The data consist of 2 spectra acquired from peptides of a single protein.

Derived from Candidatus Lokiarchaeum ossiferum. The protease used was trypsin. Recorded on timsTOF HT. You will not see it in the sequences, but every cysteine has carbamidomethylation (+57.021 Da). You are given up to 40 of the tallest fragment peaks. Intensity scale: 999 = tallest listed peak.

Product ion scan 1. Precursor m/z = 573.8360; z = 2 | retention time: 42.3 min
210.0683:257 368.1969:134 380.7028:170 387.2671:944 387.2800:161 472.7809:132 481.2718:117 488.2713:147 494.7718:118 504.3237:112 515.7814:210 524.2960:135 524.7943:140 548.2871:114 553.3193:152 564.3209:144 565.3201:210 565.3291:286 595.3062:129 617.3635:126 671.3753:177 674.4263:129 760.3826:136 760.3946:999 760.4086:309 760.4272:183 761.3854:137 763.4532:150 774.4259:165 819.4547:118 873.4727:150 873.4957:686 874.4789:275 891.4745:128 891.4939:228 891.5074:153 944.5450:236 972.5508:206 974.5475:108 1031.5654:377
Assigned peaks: 387.2671 y3 +IVR, 891.4939 y7, 524.2960 y8(2+) +R, 760.3946 b6, 380.7028 b6(2+), 873.4727 b7 +I, 972.5508 b8 +V, 874.4789 y7-NH3, 515.7814 y8-NH3(2+), 368.1969 b3-NH3, 481.2718 b4-NH3, 944.5450 a8, 565.3201 parent-NH3(2+), 524.7943 y8(2+) 13C
Likeliest peptide: VREIFDIVR
Estimated confidence: 0.98

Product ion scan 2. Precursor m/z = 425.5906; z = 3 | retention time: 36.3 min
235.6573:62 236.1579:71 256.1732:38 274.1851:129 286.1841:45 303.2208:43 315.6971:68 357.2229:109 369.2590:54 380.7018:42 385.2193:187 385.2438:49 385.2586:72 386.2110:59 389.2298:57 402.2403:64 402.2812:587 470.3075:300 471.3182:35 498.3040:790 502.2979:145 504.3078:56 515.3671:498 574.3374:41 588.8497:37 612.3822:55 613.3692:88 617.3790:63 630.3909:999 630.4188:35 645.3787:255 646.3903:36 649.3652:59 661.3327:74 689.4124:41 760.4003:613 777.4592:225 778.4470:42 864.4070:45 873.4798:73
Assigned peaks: 402.2812 y3 +VRK, 515.3671 y4 +I, 630.3909 y5 +D, 315.6971 y5(2+), 777.4592 y6 +F, 389.2298 y6(2+), 256.1732 b2 +VR, 385.2193 b3 +E, 498.3040 b4 +I, 645.3787 b5 +F, 760.4003 b6 +D, 380.7018 b6(2+), 873.4798 b7 +I, 286.1841 y2-NH3, 385.2586 y3-NH3, 612.3822 y5-H2O, 613.3692 y5-NH3, 357.2229 a3, 470.3075 a4, 617.3790 a5, 369.2590 internal IVR
Likeliest peptide: VREIFDIVRK
Estimated confidence: 0.99

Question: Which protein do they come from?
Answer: Acetate--CoA ligase [ADP-forming] I (NEF87_001703, A0ABY6HPG9).

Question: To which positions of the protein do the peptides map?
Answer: VREIFDIVR (477-485), VREIFDIVRK (477-486).

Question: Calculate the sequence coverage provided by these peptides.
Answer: They cover 1% of the protein, 10 of its 714 residues.